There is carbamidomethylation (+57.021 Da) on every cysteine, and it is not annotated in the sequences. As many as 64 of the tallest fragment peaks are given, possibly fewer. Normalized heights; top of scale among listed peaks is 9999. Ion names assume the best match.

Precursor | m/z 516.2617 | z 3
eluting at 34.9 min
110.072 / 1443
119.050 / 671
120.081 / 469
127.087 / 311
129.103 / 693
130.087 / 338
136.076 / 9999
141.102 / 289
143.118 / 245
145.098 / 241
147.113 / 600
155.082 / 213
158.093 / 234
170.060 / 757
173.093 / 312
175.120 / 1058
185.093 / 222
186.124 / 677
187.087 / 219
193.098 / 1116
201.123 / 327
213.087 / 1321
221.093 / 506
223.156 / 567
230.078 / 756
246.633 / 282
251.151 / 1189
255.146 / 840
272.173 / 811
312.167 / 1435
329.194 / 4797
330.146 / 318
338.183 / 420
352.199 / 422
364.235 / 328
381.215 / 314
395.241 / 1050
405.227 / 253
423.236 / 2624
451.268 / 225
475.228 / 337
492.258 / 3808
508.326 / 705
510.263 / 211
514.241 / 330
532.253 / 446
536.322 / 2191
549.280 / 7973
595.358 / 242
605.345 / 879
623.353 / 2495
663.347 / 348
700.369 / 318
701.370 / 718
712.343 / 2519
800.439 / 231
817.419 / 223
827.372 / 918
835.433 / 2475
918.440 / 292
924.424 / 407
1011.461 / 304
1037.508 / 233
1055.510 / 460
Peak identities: imm. H = 110.07; imm. Y = 136.08; a2 = 145.10; b2-H2O = 155.08; y1-NH3 = 158.09; b2 = 173.09; y1 = 175.12; internal SP = 185.09; internal YG-CO = 193.10; internal IS = 201.12; internal PD = 213.09; internal YG = 221.09; internal LH-CO = 223.16; y4++ = 246.63; internal LH = 251.15; y2-NH3 = 255.15; y2 = 272.17; y3-NH3 = 312.17; y3 = 329.19; internal HIS = 338.18; internal TLH = 352.20; internal LHI = 364.24; a4 = 395.24; b4-H2O = 405.23; b4 = 423.24; internal LHIS = 451.27; y4-NH3 = 475.23; y4 = 492.26; a5 = 508.33; precursor-H2O+++ = 510.26; y5-NH3 = 532.25; b5 = 536.32; y5 = 549.28; a6 = 595.36; b6-H2O = 605.35; b6 = 623.35; y6 = 712.34; b8-H2O = 817.42; y7 = 827.37; b8 = 835.43; y8 = 924.42; y9 = 1011.46; b10-H2O = 1037.51; b10 = 1055.51
Top candidate: ATLHISPDYGYGPR
How sure: 0.99
Modifications: none
Calculated mass: 1545.7576 Da
Mass error: +3.7 ppm
Bond coverage: 11 of 13
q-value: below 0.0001
From protein: FK506-binding protein 1 (FPR1, Q4HZB8)
Protein's organism: Gibberella zeae
Residues whose order the peaks leave open: A1-T2, L3-H4

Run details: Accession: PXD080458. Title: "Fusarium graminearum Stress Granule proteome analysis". The specimen is from Fusarium graminearum. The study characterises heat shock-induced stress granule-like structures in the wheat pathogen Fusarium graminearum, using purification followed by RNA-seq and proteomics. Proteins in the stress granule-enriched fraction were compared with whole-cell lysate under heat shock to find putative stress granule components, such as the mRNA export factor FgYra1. Recorded for this sample: extract: stress granule-enriched fraction. The proteins had been digested by trypsin. Instrument = Q Exactive.